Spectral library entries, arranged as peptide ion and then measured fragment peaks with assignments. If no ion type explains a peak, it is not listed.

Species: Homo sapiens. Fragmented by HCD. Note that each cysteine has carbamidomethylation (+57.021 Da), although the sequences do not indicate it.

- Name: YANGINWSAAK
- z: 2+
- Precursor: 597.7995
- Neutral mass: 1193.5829
Mass	rel_int [%]	label
129.102	13	y1-18
130.086	4	y1-17
136.076	100	immonium Y
144.077	2	internal-NG-28
147.113	6	y1
159.092	2	immonium W
172.072	6	internal-NG
186.088	2	internal-AN
200.140	2	y2-18
201.124	2	y2-17
207.113	72	a2
218.150	7	y2
235.108	21	b2
243.109	3	internal-ANG
273.135	3	internal-NW-28
285.156	8	internal-NGI
289.187	9	y3
301.130	6	internal-NW
349.149	3	b3
376.219	20	y4
406.172	3	b4
562.299	12	y5
659.314	6	y6-17
676.342	38	y6
789.426	7	y7
846.448	18	y8
943.464	9	y9-17
960.490	24	y9
1014.504	4	y10-17
1031.523	7	y10
Est. probability: 99%

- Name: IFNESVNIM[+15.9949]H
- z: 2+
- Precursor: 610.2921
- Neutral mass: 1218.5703
Mass	rel_int [%]	label
102.055	4	immonium E
110.072	13	immonium H
120.081	83	immonium F
156.077	25	y1
216.098	7	internal-NE-28
226.083	8	internal-NE-18
233.165	100	a2
239.114	9	y2-64
244.093	18	internal-NE
261.160	34	b2
262.118	16	internal-FN
285.102	10	y2-18
301.152	4	internal-SVN
303.112	35	y2
313.115	5	internal-NES-18
331.125	3	internal-NES
375.167	3	internal-NIM[+15.9949]
375.206	10	b3
391.160	7	internal-FNE
416.196	12	y3
466.241	9	y4-64
530.240	29	y4
629.309	17	y5
652.342	14	y6-64
716.339	31	y6
781.381	7	y7-64
827.371	7	y7-18
845.380	16	y7
895.427	24	y8-64
942.400	10	y8-17
959.424	40	y8
1089.469	4	y9-17
1106.490	8	y9
Est. probability: 99%